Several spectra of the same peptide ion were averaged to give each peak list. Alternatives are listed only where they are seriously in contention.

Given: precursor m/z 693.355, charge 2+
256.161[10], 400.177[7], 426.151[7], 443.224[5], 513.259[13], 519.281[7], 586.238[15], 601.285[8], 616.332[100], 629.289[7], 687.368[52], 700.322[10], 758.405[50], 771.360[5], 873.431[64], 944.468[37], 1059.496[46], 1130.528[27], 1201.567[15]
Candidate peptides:
1) ALAADADAAPSAVSR: 99%
PTMs: none
Calculated monoisotopic mass: 1384.6947 Da
Cleavages seen: 9 of 14
Peak labels:
ion	m/z
b3	256.161
b6	513.259
y5	519.281
y13++	601.285
y6	616.332
y7	687.368
y8	758.405
y9	873.431
y10	944.468
y11	1059.496
y12	1130.528
y13	1201.567

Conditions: The sample derives from Zea mays. Fragmentation was done with CID.